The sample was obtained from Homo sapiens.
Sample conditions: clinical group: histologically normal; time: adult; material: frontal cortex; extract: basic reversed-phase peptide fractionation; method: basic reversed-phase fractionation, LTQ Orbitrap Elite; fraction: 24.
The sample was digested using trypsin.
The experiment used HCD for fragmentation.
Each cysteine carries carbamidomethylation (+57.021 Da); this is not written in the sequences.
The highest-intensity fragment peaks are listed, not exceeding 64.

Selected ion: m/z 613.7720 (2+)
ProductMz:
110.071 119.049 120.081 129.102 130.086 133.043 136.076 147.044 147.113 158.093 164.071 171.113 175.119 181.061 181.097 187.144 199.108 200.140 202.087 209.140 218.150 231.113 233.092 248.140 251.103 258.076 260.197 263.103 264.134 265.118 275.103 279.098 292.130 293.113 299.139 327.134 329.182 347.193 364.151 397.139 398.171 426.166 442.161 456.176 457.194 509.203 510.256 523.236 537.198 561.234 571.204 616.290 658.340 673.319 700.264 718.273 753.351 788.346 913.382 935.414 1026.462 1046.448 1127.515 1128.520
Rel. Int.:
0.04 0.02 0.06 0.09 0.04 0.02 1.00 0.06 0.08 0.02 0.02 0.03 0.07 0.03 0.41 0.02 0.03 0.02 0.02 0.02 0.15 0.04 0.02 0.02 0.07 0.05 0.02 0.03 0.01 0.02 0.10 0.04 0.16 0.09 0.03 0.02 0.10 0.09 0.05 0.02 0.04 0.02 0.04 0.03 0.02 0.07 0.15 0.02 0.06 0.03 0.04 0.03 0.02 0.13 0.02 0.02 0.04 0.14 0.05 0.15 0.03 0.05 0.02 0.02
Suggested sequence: YQFN(+0.98)YYEAK, probability 0.99
PTMs: deamidation on N4
Theoretical neutral mass: 1225.5292 Da
Precursor error: +0.2 ppm
Share of listed intensity explained: 69%
Bonds covered: 7 of 8
Protein match: Hyaluronan and proteoglycan link protein 2 (HAPLN2, Q9GZV7)
Taxon: Homo sapiens
Peak annotations:
120.08	immonium F
129.10	y1-H2O
130.09	y1-NH3
136.08	immonium Y
147.11	y1
200.14	y2-H2O
218.15	y2
251.10	int(N(+0.98)Y-CO)
263.10	int(FN(+0.98))
264.13	a2
265.12	int(YE-CO)
275.10	b2-NH3
279.10	int(N(+0.98)Y)
292.13	b2
293.11	int(YE)
299.14	int(YY-CO)
327.13	int(YY)
329.18	y3-H2O
347.19	y3
364.15	int(YEA)
426.17	int(FN(+0.98)Y)
442.16	int(N(+0.98)YY)
456.18	int(YYE)
510.26	y4
523.24	y8-H2O 2+
537.20	b4-NH3
571.20	int(N(+0.98)YYE)
673.32	y5
700.26	b5-NH3
788.35	y6
935.41	y7
1046.45	y8-NH3